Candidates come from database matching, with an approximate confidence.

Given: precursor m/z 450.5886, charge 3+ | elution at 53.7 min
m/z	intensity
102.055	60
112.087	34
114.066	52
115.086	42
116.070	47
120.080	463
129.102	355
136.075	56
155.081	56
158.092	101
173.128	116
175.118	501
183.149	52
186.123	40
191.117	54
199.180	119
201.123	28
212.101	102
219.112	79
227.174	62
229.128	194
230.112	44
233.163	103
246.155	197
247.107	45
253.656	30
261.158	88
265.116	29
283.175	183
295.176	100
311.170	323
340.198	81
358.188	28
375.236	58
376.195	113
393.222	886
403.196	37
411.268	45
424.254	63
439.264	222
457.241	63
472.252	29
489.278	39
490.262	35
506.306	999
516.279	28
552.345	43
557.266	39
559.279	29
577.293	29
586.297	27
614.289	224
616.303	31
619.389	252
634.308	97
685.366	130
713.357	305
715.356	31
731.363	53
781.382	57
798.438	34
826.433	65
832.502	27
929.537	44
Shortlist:
* EYKPGGVILFAR - secure, 99%
Mods: none
Formula: C64H100N16O16
Monoisotopic mass: 1348.7503 Da
Cleavages seen: 6 of 11
Protein: Beta-N-acetylglucosaminidase (nagZ, A0A0K2G6R4)
Taxon: Nitrospira moscoviensis
Fragment ions:
mz,ion
102.055,a1
112.087,imm(R-NH3)
120.080,imm(F)
136.075,imm(Y)
155.081,int PG
158.092,y1-NH3
175.118,y1
191.117,int FA-CO
199.180,int IL-CO
212.101,int PGG
219.112,int FA
227.174,int IL
229.128,y2-NH3
233.163,int LF-CO
246.155,y2
253.656,y4++
261.158,int LF
265.116,a2
283.175,int KPG
311.170,int PGGV
340.198,int KPGG
376.195,y3-NH3
393.222,y3
403.196,b3-H2O
424.254,int PGGVI
489.278,y4-NH3
506.306,y4
557.266,b5-H2O
614.289,b6-H2O
619.389,y5
713.357,b7-H2O
731.363,b7
826.433,b8-H2O
832.502,y8

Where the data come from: Sample origin: Nitrospira moscoviensis. Protease: trypsin. Run on Q Exactive.